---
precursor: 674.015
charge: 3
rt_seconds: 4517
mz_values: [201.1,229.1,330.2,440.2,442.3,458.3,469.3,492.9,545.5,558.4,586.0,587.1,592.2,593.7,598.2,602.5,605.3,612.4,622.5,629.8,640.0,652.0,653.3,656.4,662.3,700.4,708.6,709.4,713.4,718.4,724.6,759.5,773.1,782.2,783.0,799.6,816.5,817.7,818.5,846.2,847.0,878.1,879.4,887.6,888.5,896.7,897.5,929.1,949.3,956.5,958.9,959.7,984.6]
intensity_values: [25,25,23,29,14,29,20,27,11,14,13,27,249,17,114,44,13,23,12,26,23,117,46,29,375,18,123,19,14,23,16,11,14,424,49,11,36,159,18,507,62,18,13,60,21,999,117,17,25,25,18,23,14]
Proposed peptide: DLTGAFLVNAMAGFGIGHTK, 99%
Modifications: none | Monoisotopic mass: 2019.0248 Da | Bonds covered: 8 of 19
Fragment annotation:
a2 201.1
b2 229.1
b3 330.2
b5-H2O 440.2
b5 458.3
b10-H2O++ 492.9
y18-H2O+++ 592.2
y18+++ 598.2
y12++ 602.5
y6 612.4
y13++ 652.0
y14++ 708.6
b7 718.4
y15++ 782.2
y8 816.5
y16++ or b8 817.7
y17++ 846.2
y18++ 896.7

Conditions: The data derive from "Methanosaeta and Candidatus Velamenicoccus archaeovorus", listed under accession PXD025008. Recorded for this sample: run type: fraction series; organism: Methanosaeta and Candidatus Velamenicoccus archaeovorus (enrichment culture); material: cells; medium: methanogenic medium with limonene as carbon source; extract: 10 000 S pellet (10kS cells); fraction: gel slice 10. Proteins were proteolysed with trypsin. Fragmentation: CID; instrument: LTQ Orbitrap Velos. Fragment m/z values are accurate only to about 0.5.